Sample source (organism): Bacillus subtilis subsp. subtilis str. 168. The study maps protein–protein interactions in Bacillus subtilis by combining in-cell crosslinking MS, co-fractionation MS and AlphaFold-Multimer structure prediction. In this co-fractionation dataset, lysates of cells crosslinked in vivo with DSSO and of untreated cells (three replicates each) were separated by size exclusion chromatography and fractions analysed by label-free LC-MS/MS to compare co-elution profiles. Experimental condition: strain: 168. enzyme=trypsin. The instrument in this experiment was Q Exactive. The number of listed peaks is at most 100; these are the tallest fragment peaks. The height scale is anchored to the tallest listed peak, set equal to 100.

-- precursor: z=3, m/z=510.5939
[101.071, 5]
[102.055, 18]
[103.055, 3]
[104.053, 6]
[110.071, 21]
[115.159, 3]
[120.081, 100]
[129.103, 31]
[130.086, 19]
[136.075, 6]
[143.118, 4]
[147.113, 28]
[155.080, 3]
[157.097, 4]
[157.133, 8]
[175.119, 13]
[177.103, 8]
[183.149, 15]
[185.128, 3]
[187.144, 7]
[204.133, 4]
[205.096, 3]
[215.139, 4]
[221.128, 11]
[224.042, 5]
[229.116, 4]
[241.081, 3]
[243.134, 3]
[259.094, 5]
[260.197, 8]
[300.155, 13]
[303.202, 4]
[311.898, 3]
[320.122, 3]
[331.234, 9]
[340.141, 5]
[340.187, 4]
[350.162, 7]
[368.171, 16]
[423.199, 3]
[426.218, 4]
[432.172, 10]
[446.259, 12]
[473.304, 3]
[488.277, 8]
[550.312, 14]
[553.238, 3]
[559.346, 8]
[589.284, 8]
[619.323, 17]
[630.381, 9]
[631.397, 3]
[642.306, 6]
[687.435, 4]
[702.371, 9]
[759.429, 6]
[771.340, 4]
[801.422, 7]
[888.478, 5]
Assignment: M[Oxidation]FHPIEEALDALK (almost certain)
Mods: oxidation on M1; Calculated monoisotopic mass: 1528.7596 Da; Bonds covered: 9 of 12; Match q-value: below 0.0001; Protein: Riboflavin biosynthesis protein RibBA (ribBA, P17620); Taxon: Bacillus subtilis; Order taken from the database: M1-H3, P4-I5
Explained peaks: 102.06: imm E; 104.05: imm M; 110.07: imm H; 120.08: imm F; 129.10: y1-H2O; 130.09: y1-NH3; 147.11: y1; 157.13: internal-AL-CO; 185.13: internal-AL; 215.14: internal-IE-CO; 229.12: internal-LD; 241.08: internal-EE-H2O; 243.13: internal-IE; 259.09: internal-EE; 260.20: y2; 300.16: internal-ALD; 331.23: y3; 340.19: internal-PIE; 368.17: b3-CH4SO; 432.17: b3; 446.26: y4; 559.35: y5; 630.38: y6; 642.31: b5; 759.43: y7; 771.34: b6; 888.48: y8